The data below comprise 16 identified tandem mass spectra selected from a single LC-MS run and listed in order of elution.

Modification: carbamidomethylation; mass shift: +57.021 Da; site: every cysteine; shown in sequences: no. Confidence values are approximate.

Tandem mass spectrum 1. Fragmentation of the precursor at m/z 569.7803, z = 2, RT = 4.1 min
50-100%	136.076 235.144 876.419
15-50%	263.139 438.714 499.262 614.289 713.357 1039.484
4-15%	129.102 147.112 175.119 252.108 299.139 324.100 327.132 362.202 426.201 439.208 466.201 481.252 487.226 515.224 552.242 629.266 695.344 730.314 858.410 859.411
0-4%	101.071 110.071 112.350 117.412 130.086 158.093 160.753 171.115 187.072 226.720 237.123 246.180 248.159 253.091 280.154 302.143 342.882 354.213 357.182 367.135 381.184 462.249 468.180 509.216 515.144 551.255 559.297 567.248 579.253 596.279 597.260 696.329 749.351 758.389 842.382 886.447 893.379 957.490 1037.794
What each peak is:
110.07,H immonium
129.10,y1-H2O
130.09,y1-NH3
136.08,Y immonium
147.11,y1
235.14,a2
248.16,y2
252.11,int. HN
253.09,int. DH
263.14,b2
299.14,int. YY-CO
327.13,int. YY
357.18,y6²⁺
362.20,y3
367.14,int. DHN
426.20,b3
438.71,y7²⁺
466.20,int. VDHN
468.18,int. DHNT
481.25,y4-H2O
499.26,y4
515.22,int. YVDH
596.28,y5-H2O
597.26,y5-NH3
614.29,y5
695.34,y6-H2O
696.33,y6-NH3
713.36,y6
858.41,y7-H2O
876.42,y7
1039.48,y8
Best candidate: VYYVDHNTK
Confidence in the match: firm, 99%
Not ruled out: -
Chemical formula: C52H75N13O16
Precursor mass error: +0.5 ppm
Residues the ladder does not order: none

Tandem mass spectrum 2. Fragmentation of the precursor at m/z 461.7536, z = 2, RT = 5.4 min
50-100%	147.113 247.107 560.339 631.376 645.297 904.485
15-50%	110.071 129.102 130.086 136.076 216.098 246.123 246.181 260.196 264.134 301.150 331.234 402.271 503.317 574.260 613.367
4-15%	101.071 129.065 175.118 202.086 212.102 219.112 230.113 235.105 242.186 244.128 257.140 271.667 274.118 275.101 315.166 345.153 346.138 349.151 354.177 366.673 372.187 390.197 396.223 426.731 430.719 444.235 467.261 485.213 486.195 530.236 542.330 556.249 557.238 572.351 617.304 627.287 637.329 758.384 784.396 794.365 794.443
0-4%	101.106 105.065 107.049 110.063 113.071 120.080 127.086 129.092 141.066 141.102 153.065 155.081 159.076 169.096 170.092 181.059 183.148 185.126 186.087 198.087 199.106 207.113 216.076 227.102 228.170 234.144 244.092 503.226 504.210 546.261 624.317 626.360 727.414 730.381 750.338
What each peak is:
101.07,a1
101.11,K immonium
129.07,int. AG
129.10,y1-H2O
130.09,y1-NH3
136.08,Y immonium
141.07,int. GT-H2O
147.11,y1
159.08,int. GT
212.10,int. AGT-H2O
230.11,int. AGT
242.19,y2-H2O
244.13,int. TAA
260.20,y2
264.13,a2
271.67,y6-H2O²⁺
274.12,b2-H2O
275.10,b2-NH3
301.15,int. AGTA
331.23,y3
345.15,b3-H2O
346.14,b3-NH3
402.27,y4
503.23,b5-H2O
503.32,y5
504.21,b5-NH3
542.33,y6-H2O
560.34,y6
574.26,b6-H2O
613.37,y7-H2O
631.38,y7
645.30,b7-H2O
758.38,b8-H2O
794.44,y8
Best candidate: QYAGTAALK
Confidence in the match: firm, 99%
Not ruled out: -
Chemical formula: C41H67N11O13
Precursor mass error: +0.7 ppm
Residues the ladder does not order: none

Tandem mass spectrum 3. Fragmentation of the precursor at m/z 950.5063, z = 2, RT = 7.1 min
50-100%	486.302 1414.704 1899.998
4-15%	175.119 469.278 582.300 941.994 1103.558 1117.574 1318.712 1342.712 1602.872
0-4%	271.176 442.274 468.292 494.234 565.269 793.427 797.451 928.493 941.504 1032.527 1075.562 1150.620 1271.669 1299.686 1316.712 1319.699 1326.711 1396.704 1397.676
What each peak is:
175.12,y1
271.18,y2-NH3
468.29,y4-H2O
469.28,y4-NH3
486.30,y4
565.27,b5-NH3
582.30,b5
793.43,y15-NH3²⁺
797.45,y7
941.50,prec-H2O²⁺
941.99,prec-NH3²⁺
1032.53,b10
1075.56,a11
1103.56,b11
1150.62,y11
1299.69,b13
1318.71,y13
1396.70,b14-H2O
1397.68,b14-NH3
1414.70,b14
1602.87,y15
1900.00,prec
Best candidate: APEQRPAPNAAPVDPTLR
Confidence in the match: good, 90%
Not ruled out: -
Chemical formula: C82H134N26O26
Precursor mass error: +0.9 ppm
Residues the ladder does not order: A1-E3, Q4-R5, P6-A7, P8-A10, P12-V13, P15-L17

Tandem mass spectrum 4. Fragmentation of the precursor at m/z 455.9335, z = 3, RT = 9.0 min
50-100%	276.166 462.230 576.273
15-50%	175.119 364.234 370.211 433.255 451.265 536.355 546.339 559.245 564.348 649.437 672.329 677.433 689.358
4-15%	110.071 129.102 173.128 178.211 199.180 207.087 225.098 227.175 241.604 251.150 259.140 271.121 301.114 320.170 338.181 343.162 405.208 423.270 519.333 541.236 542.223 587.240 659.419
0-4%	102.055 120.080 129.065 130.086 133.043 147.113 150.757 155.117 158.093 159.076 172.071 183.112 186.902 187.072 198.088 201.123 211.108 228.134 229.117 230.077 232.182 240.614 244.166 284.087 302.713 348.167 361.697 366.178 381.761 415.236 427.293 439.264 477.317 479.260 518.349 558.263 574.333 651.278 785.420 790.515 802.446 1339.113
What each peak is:
102.06,E immonium
110.07,H immonium
158.09,y1-NH3
159.08,int. GE-CO
172.07,int. NG
173.13,int. SI-CO
175.12,y1
183.11,int. SI-H2O
187.07,int. GE
199.18,a2
201.12,int. SI
207.09,int. HS-H2O
225.10,int. HS
227.18,b2
228.13,int. LN
251.15,int. LH
259.14,y2-NH3
276.17,y2
301.11,int. NGE
320.17,int. LHS-H2O
338.18,int. LHS
364.23,b3
405.21,y3
423.27,a4
427.29,int. SILL
433.26,b4-H2O
451.27,b4
462.23,y4
536.36,a5
546.34,b5-H2O
558.26,y5-H2O
559.25,y5-NH3
564.35,b5
576.27,y5
649.44,a6
659.42,b6-H2O
672.33,y6-NH3
677.43,b6
689.36,y6
785.42,y7-NH3
790.52,b7
802.45,y7
Best candidate: ILHSILLNGETR
Confidence in the match: firm, 99%
Not ruled out: -
Chemical formula: C60H104N18O18
Precursor mass error: +0.8 ppm
Residues the ladder does not order: none

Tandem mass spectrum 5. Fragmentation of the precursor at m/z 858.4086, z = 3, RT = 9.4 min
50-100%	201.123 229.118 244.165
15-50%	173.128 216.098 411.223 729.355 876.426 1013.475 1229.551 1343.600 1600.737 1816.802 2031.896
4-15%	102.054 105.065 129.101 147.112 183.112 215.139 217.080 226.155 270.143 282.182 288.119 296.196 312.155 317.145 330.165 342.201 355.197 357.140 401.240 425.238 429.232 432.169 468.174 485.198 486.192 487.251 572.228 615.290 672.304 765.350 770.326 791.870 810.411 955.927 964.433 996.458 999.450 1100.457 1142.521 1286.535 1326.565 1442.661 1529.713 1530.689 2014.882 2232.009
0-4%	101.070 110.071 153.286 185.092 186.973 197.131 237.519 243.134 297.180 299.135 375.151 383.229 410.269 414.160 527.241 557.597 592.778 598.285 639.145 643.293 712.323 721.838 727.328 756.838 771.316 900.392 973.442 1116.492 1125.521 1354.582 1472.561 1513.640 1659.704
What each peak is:
101.07,Q immonium
102.05,E immonium
110.07,H immonium
129.10,y1-H2O
147.11,y1
201.12,a2
215.14,int. EL-CO
216.10,int. SQ
217.08,int. TD
226.16,y2-H2O
229.12,b2
243.13,int. EL
244.17,y2
288.12,int. TDA
299.14,int. SQT-H2O
312.16,int. ELS-H2O
317.15,int. SQT
330.17,int. ELS
342.20,b3
355.20,y3-H2O
375.15,int. TDAS
401.24,a4
411.22,b4-H2O
429.23,b4
432.17,int. SQTD
486.19,int. NQNE
487.25,y4
598.29,y5-NH3
672.30,y11²⁺
712.32,y6-NH3
721.84,y12²⁺
729.36,y6
756.84,y13-NH3²⁺
765.35,y13²⁺
791.87,y14-H2O²⁺
876.43,y7
900.39,y16-NH3²⁺
964.43,y17-NH3²⁺
996.46,y8-NH3
1013.48,y8
1116.49,y20²⁺
1142.52,y9
1229.55,y10
1326.57,y11-NH3
1343.60,y11
1442.66,y12
1529.71,y13
1600.74,y14
1816.80,y16
2014.88,y18-NH3
2031.90,y18
2232.01,y20
Best candidate: VELSLSQTDASVNSEHFNQNEPK
Confidence in the match: firm, 99%
Not ruled out: -
Chemical formula: C108H169N31O42
Precursor mass error: -0.1 ppm
Residues the ladder does not order: V1-E2, S6-Q7, T8-D9, N18-Q19, N20-E21

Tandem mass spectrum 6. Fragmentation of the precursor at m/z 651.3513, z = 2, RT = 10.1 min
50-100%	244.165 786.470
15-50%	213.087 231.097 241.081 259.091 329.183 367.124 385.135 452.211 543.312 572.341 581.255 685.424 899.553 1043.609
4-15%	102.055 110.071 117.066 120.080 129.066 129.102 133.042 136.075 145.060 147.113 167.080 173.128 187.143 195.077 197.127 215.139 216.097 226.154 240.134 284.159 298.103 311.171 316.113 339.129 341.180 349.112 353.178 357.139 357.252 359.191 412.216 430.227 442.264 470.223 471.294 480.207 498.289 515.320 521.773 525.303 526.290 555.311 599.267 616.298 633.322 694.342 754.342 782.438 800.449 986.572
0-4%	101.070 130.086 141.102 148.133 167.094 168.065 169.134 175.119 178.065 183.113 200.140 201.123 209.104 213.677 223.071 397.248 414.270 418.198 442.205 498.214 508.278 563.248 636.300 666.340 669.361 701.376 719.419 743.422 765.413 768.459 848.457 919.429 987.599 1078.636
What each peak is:
102.06,a1
117.07,int. GS-CO
129.10,y1-H2O
130.09,y1-NH3
145.06,int. GS
147.11,y1
173.13,int. SL-CO
183.11,int. SL-H2O
187.14,int. LT-CO
197.13,int. LT-H2O
201.12,int. SL
215.14,int. LT
216.10,int. TN
226.15,y2-H2O
231.10,a2
241.08,b2-H2O
244.17,y2
259.09,b2
298.10,b3-H2O
311.17,int. ITN-H2O
316.11,b3
329.18,int. ITN
357.25,y3
359.19,int. GSLT
385.14,b4-H2O
430.23,int. TITN
442.26,int. ITNI
471.29,y4
498.21,b5-H2O
555.31,y5-NH3
572.34,y5
599.27,b6-H2O
685.42,y6
768.46,y7-H2O
786.47,y7
899.55,y8
1043.61,y10
Best candidate: EEGSLTITNIPK
Confidence in the match: firm, 99%
Not ruled out: -
Chemical formula: C56H96N14O21
Precursor mass error: +0.5 ppm
Residues the ladder does not order: none

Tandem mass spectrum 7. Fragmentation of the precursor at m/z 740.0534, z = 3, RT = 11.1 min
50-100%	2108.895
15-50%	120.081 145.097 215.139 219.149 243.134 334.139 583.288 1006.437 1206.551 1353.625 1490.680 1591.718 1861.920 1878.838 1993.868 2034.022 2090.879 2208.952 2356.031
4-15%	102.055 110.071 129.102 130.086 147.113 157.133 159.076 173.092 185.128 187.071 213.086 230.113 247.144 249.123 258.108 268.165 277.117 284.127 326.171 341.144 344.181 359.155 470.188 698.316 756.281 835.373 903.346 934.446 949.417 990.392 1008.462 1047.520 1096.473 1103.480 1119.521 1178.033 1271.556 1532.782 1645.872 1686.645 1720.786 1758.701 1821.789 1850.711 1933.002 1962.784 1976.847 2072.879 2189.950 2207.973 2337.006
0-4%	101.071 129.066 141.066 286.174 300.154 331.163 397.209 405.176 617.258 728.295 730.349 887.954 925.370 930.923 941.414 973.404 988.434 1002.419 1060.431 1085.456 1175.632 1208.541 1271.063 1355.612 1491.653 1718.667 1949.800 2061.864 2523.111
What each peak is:
101.07,Q immonium
102.06,E immonium
129.10,y1-H2O
130.09,y1-NH3
147.11,y1
157.13,a2
185.13,b2
268.17,b3-H2O
286.17,b3
887.95,y15²⁺
934.45,y8
1047.52,y9
1175.63,y10
1532.78,y13
1645.87,y14
1861.92,y16
1933.00,y17
2034.02,y18
Best candidate: ALTASEIEDLKLENSSLQEK
Confidence in the match: good, 90%
Not ruled out: -
Chemical formula: C94H160N24O37
Precursor mass error: +0.3 ppm
Residues the ladder does not order: A1-L2, E8-L10, E13-E19

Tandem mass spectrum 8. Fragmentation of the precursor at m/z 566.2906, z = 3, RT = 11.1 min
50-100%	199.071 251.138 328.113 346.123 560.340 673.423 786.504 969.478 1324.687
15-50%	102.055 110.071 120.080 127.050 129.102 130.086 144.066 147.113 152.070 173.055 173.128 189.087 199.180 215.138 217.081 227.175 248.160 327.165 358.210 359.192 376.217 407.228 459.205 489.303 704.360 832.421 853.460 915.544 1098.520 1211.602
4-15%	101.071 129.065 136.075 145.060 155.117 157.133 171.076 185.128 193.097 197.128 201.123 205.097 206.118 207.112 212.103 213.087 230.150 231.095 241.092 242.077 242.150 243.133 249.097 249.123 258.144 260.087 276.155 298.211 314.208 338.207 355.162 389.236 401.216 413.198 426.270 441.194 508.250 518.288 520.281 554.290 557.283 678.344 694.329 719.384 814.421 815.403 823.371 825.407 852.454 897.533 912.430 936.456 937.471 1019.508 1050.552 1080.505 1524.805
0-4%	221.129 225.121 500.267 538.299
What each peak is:
101.07,Q immonium
102.06,E immonium
110.07,H immonium
129.10,y1-H2O
130.09,y1-NH3
145.06,a2
147.11,y1
173.06,b2
242.08,b3-H2O
258.14,y2-H2O
260.09,b3
276.16,y2
314.21,int. SLI
355.16,b4-H2O
389.24,y3
500.27,y4-H2O
508.25,int. LEHQ
704.36,y5
719.38,y11²⁺
832.42,y6
969.48,y7
1080.51,y8-H2O
1098.52,y8
1211.60,y9
1324.69,y10
1524.81,y12
Best candidate: GDSLILEHQWELEK
Confidence in the match: firm, 99%
Not ruled out: -
Chemical formula: C76H117N19O25
Precursor mass error: +1.9 ppm
Residues the ladder does not order: G1-D2, W10-E11

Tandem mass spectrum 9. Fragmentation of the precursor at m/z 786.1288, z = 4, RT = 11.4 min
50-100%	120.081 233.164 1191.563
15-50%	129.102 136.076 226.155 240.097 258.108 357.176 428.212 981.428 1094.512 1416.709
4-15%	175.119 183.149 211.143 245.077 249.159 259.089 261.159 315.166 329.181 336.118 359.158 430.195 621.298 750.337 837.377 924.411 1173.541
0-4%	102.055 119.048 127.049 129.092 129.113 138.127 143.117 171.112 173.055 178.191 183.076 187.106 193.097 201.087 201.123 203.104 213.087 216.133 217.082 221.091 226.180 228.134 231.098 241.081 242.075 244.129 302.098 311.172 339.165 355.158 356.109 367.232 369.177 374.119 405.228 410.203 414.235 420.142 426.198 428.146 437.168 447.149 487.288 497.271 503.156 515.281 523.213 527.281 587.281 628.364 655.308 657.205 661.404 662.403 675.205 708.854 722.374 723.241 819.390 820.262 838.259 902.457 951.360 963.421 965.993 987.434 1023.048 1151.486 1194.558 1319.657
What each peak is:
102.06,E immonium
120.08,F immonium
129.11,R immonium
136.08,Y immonium
143.12,int. LG-CO
171.11,int. LG
173.06,int. GD
175.12,y1
183.08,int. AE-H2O
183.15,int. PL-CO
187.11,int. SV
193.10,int. YG-CO
201.09,int. AE
211.14,int. PL
217.08,int. ES
221.09,int. YG
226.16,int. PK
233.16,a2
245.08,int. DE
261.16,b2
302.10,int. GDE
311.17,int. KAE-H2O
329.18,int. KAE
336.12,int. YGD
356.11,int. DEE-H2O
374.12,int. DEE
405.23,y3
587.28,y11-H2O²⁺
621.30,y5
708.85,y13²⁺
750.34,y6
837.38,y7
924.41,y8
963.42,y9-H2O
965.99,y18²⁺
981.43,y9
1094.51,y10
1173.54,y11-H2O
1191.56,y11
1319.66,y12
1416.71,y13
Best candidate: FLYGDEEEDLKAESVPKPLGSSESEVMR
Confidence in the match: good, 90%
Not ruled out: -
Chemical formula: C136H213N33O50S
Precursor mass error: +0.0 ppm
Residues the ladder does not order: F1-L2, Y3-L10, K11-V15, S24-E25, V26-M27

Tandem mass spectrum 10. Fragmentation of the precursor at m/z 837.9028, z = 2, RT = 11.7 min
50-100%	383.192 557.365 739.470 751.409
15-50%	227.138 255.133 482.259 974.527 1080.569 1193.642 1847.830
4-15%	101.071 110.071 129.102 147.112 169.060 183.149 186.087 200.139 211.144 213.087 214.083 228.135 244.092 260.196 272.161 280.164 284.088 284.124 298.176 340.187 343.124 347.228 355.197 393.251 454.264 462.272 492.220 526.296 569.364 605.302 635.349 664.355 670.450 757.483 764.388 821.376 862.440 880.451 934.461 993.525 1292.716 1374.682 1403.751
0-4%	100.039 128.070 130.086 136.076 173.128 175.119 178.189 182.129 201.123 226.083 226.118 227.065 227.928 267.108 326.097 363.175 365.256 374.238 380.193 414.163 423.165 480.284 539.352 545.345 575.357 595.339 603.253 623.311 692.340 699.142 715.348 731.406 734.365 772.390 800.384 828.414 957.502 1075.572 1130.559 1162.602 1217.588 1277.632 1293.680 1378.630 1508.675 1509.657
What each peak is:
101.07,Q immonium
129.10,y1-H2O
130.09,y1-NH3
147.11,y1
169.06,b2-NH3
186.09,b2
260.20,y2
284.09,b3-NH3
374.24,y3
635.35,y5
764.39,y6
800.38,y14-H2O²⁺
957.50,y8-NH3
974.53,y8
1075.57,y9
1162.60,y10
1277.63,y11
1374.68,y12
Best candidate: GQDPDSTPLENFNIK
Confidence in the match: good, 90%
Not ruled out: -
Chemical formula: C72H111N19O27
Precursor mass error: +0.8 ppm
Residues the ladder does not order: G1-Q2, P8-L9, N11-F12

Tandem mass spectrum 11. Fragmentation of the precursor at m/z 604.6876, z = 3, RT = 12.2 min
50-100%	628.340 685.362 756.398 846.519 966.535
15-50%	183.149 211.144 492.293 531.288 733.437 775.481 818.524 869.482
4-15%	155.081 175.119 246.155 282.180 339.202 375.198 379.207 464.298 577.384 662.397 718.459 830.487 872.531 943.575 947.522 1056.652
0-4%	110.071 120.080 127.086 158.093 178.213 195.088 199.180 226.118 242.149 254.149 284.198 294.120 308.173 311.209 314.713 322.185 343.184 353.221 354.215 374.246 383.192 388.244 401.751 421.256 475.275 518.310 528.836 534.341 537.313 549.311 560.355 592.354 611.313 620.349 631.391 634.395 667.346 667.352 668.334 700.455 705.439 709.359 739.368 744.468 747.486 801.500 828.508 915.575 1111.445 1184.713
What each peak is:
110.07,H immonium
127.09,int. GP-CO
155.08,int. GP
158.09,y1-NH3
175.12,y1
183.15,int. PL-CO
195.09,int. HG
211.14,int. PL
226.12,int. GAP
242.15,int. LGA
246.16,y2
254.15,int. PGV
282.18,int. APL
284.20,int. GLL
308.17,int. HGL
322.19,b3
339.20,int. LGAP
343.18,y7²⁺
375.20,y3
379.21,b4
383.19,int. PGVE
388.24,b8²⁺
421.26,int. HGLL
464.30,a5
492.29,b5
528.84,b11²⁺
531.29,y5
611.31,y6-NH3
628.34,y6
667.35,y7-H2O
668.33,y7-NH3
685.36,y7
700.46,b7-H2O
718.46,b7
739.37,y8-NH3
747.49,a8
756.40,y8
775.48,b8
818.52,a9
828.51,b9-H2O
846.52,b9
869.48,y9
915.58,a10
943.58,b10
966.54,y10
1056.65,b11
1184.71,b13
Best candidate: LAHGLLLGAPLAGPGVEAR
Confidence in the match: firm, 99%
Not ruled out: -
Chemical formula: C82H138N24O22
Precursor mass error: -0.4 ppm
Residues the ladder does not order: L1-H3, G15-V16

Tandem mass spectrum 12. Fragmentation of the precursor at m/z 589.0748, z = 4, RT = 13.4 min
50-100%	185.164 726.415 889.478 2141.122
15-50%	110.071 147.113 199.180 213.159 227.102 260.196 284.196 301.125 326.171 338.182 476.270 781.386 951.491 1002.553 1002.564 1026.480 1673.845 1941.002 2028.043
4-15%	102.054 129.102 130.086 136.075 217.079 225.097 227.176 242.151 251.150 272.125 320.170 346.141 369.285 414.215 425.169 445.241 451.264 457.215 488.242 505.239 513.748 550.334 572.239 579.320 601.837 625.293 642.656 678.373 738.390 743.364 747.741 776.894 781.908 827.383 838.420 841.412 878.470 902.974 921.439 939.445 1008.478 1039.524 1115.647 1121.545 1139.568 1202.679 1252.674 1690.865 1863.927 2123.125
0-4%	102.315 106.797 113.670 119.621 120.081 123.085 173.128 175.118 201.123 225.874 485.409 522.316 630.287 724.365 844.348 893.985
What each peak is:
102.05,E immonium
110.07,H immonium
129.10,y1-H2O
130.09,y1-NH3
136.08,Y immonium
147.11,y1
173.13,int. IS-CO
185.16,a2
199.18,int. LL-CO
201.12,int. IS
213.16,b2
225.10,int. SH
227.18,int. LL
242.15,int. LQ
251.15,int. HL
260.20,y2
320.17,int. ISH-H2O
338.18,int. ISH
414.22,int. LYH
445.24,y7²⁺
451.26,int. ISHL
476.27,y4
550.33,b5
601.84,y10²⁺
726.42,y6
738.39,y13²⁺
781.91,y14²⁺
889.48,y7
1002.56,y8
1115.65,y9
1202.68,y10
1673.85,y15-NH3
1690.87,y15
1941.00,y17
2028.04,y18
2123.13,y19-H2O
2141.12,y19
Best candidate: LVISHLQSGSESLLYHLSELK
Confidence in the match: firm, 99%
Not ruled out: -
Chemical formula: C106H173N27O33
Precursor mass error: +0.5 ppm
Residues the ladder does not order: L1-V2, G9-E11, H16-L17, S18-E19

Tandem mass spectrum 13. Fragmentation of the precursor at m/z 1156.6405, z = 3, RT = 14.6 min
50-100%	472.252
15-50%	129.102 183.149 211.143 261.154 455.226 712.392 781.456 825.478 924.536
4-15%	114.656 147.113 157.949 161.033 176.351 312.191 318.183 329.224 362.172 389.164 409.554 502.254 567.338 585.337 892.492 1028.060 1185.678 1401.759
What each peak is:
129.10,y1-H2O
147.11,y1
183.15,a2
211.14,b2
261.15,y2
312.19,int. PIT
362.17,int. PYT
455.23,y4-NH3
472.25,y4
585.34,y5
712.39,b7
781.46,y7
825.48,b8
892.49,y8-H2O
924.54,b9
1028.06,y19²⁺
1185.68,y10
1401.76,y12
Best candidate: LPITGTEIVKPYTPVSGSLLSEFKEPVLPNNK
Confidence in the match: good, 90%
Not ruled out: -
Chemical formula: C160H259N37O48
Precursor mass error: +1.0 ppm
Residues the ladder does not order: L1-P2, I3-E7, K10-T13, P14-L20, S21-E22, F23-E25, P26-V27, P29-N30

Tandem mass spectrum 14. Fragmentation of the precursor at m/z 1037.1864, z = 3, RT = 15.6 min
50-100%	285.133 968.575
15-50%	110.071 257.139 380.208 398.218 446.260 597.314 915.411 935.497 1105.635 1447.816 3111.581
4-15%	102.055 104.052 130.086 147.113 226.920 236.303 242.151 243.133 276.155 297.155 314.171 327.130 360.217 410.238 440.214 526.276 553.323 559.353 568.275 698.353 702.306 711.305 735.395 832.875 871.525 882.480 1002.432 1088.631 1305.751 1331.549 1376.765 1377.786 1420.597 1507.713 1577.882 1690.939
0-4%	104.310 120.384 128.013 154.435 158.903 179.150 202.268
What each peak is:
102.06,E immonium
104.05,M immonium
110.07,H immonium
130.09,y1-NH3
147.11,y1
242.15,int. LQ
243.13,int. LE
257.14,a2
276.16,y2
285.13,b2
297.16,int. PAQ
314.17,int. ALE
380.21,b3-H2O
398.22,b3
410.24,int. PAQL
446.26,y4
526.28,b4
553.32,y10²⁺
597.31,b5
698.35,b6
871.53,y8
915.41,b8
968.58,y9
1002.43,b9
1105.64,y10
1305.75,y12
1331.55,b12-H2O
1420.60,b13
1447.82,y14
Best candidate: HFLQATGCSMESALEAASLHPAQLLGLEK
Confidence in the match: firm, 99%
Not ruled out: -
Chemical formula: C135H217N37O43S2
Precursor mass error: +0.0 ppm
Residues the ladder does not order: H1-F2, G7-C8, M10-A13, L14-E15, S18-L19, A22-L25, G26-L27

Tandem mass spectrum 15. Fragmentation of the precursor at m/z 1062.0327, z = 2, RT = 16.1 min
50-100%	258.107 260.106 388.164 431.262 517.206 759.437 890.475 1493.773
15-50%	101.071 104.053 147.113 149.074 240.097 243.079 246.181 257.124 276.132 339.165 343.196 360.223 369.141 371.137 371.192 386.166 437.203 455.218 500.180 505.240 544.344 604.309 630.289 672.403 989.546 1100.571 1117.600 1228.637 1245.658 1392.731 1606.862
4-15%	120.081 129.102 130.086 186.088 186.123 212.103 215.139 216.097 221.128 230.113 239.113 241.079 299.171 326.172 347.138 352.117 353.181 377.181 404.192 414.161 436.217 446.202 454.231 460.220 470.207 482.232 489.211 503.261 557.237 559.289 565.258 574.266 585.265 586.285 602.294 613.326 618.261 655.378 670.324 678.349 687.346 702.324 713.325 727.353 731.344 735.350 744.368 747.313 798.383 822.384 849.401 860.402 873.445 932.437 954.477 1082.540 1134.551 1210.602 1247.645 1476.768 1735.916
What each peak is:
101.07,Q immonium
104.05,M immonium
120.08,F immonium
129.10,y1-H2O
130.09,y1-NH3
147.11,y1
186.09,int. AN
215.14,int. IT
216.10,int. SQ
230.11,int. QE-CO
240.10,int. QE-H2O
243.08,b2-NH3
246.18,y2
257.12,int. QQ
258.11,int. QE
260.11,b2
276.13,int. FQ
299.17,int. IAN
343.20,y3-NH3
347.14,int. MSQ
353.18,int. QEI-H2O
360.22,y3
371.14,b3-NH3
371.19,int. QEI
377.18,int. TFQ
386.17,int. QQE
388.16,b3
404.19,int. FQQ
431.26,y4
460.22,int. MSQI
489.21,a4
500.18,b4-NH3
503.26,int. FQQV
505.24,int. TFQQ
517.21,b4
544.34,y5
602.29,a5
630.29,b5
655.38,y6-NH3
672.40,y6
713.33,b6-H2O
731.34,b6
759.44,y7
860.40,b7-H2O
873.45,y8-NH3
890.48,y8
989.55,y9
1100.57,y10-NH3
1117.60,y10
1228.64,y11-NH3
1245.66,y11
1392.73,y12
1493.77,y13
1606.86,y14
1735.92,y15
Best candidate: MQQEITFQQVMSQIANVK
Confidence in the match: firm, 99%
Not ruled out: -
Chemical formula: C91H151N25O29S2
Precursor mass error: -2.0 ppm
Residues the ladder does not order: M1-Q2

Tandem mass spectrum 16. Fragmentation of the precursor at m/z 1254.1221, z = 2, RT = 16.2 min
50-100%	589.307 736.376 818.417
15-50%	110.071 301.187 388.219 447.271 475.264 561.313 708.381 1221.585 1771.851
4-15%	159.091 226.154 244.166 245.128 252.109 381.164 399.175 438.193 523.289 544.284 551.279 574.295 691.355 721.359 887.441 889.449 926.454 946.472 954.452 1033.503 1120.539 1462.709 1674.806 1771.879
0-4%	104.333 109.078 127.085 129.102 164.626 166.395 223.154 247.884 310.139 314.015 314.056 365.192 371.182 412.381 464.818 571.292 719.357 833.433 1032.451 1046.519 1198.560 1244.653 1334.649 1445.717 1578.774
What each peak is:
110.07,H immonium
129.10,y1-H2O
159.09,W immonium
226.15,y2-H2O
244.17,y2
245.13,int. FP
252.11,int. HN
301.19,y3
310.14,int. PPD
365.19,int. LHN
388.22,y4
399.18,int. HNF
447.27,a4
475.26,b4
551.28,int. PPDQL
561.31,a5
571.29,b5-H2O
574.30,y5
589.31,b5
708.38,a6
719.36,b6-NH3
721.36,y6
736.38,b6
818.42,y7
833.43,b7
889.45,y8
946.47,y9
1033.50,y10
1120.54,y11
1221.59,y12
1334.65,y13
1445.72,y14-NH3
1462.71,y14
1674.81,y16
1771.85,y17
Best candidate: [Gln->pyro-Glu]-QLLHNFPPDQLTSSGAPFWSGPK
Confidence in the match: firm, 99%
Not ruled out: -
Chemical formula: C117H167N29O33
Precursor mass error: +0.6 ppm
Residues the ladder does not order: Q1-H4, P8-D9, P22-K23

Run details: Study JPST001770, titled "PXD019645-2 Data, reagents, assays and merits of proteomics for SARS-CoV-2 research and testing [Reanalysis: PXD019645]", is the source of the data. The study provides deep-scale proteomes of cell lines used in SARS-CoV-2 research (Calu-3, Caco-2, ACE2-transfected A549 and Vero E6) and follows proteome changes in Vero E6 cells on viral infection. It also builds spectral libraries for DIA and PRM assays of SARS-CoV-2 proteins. Cell line proteomes, deep-scale with peptide fractionation; LC-MS/MS on an Orbitrap Fusion Lumos; reanalysed with MaxQuant. Cleavage enzyme: trypsin. Tandem mass spectra were obtained on Orbitrap Fusion Lumos.